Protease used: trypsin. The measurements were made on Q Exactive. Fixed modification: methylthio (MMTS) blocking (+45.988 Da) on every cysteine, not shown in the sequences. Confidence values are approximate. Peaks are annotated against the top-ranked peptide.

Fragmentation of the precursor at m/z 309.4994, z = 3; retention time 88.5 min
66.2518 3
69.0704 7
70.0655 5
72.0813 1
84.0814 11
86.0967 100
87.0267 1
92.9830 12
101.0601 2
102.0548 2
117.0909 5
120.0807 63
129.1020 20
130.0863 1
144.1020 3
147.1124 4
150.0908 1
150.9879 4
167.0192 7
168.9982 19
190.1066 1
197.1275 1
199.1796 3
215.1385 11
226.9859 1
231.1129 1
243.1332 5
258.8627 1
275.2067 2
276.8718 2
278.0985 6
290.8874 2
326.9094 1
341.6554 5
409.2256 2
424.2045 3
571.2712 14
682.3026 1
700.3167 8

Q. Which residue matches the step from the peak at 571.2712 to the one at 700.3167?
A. The gap is 129.0455, which matches glutamate (E), residue mass 129.0426.

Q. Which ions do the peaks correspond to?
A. imm. K-NH3 = 84.0814 | imm. L/I = 86.0967 | imm. E = 102.0548 | imm. F = 120.0807 | y1-H2O = 129.1020 | y1-NH3 = 130.0863 | y1 = 147.1124 | a2 = 199.1796 | internal LE-CO = 215.1385 | internal LE = 243.1332 | y2 = 275.2067 | internal CK = 278.0985 | y5-H2O^2+ = 341.6554 | y3 = 424.2045 | y4 = 571.2712 | y5-H2O = 682.3026 | y5 = 700.3167

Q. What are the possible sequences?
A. {"ILEFCKK": "99%"}

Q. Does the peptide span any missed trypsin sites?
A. 1 altogether: after K6.

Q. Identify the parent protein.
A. Replication factor A protein 2 (RFA2, P26754), residues 214 to 220.

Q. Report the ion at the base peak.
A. Identity of m/z 86.0967: imm. L/I - the immonium ion of leucine or isoleucine.